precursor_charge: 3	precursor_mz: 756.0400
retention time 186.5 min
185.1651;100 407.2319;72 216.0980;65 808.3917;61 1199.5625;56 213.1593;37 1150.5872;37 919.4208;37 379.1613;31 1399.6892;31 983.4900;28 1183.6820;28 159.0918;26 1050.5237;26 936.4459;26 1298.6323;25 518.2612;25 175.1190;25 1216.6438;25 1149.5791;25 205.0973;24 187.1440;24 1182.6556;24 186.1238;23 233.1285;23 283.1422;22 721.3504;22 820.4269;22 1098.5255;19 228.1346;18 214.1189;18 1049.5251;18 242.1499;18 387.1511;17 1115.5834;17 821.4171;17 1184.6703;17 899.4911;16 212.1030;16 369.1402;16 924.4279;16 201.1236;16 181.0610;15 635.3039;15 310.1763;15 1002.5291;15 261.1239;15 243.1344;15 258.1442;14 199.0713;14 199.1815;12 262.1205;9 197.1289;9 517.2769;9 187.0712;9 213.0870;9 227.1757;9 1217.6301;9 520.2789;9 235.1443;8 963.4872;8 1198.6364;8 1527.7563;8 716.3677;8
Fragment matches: a2 = 185.1651; b2 = 213.1593; y2-18 = 258.1442; int. SQY = 379.1613; y4 = 520.2789; y5 = 635.3039; b6-17 = 721.3504; y7 = 820.4269; y15(2+) = 919.4208; y8 = 983.4900; b9-17 = 1049.5251; b9-17 isotope = 1050.5237; y9 = 1098.5255; b10-18 = 1149.5791; b10-17 = 1150.5872; y10 = 1199.5625; y11 = 1298.6323; y12 = 1399.6892; y13 = 1527.7563
Candidate: LVSQYFQTVTDYGKDLMEK with an M+1 precursor (prob. 0.60); else LVSQ[+0.9840]YFQTVTDYGKDLMEK (prob. 0.25)
Source protein: Apolipoprotein A-II (APOA2, P02652)

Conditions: The sample was obtained from Homo sapiens. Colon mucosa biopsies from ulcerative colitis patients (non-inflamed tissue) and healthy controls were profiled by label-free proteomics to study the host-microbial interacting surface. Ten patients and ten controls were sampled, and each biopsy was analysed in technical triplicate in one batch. Sample conditions: material: colon mucosa biopsy (sigmoid); clinical group: ulcerative colitis (non-inflamed tissue); method: nanoLC C18, Q Exactive Plus, positive DDA, label-free. The data were collected using HCD fragmentation.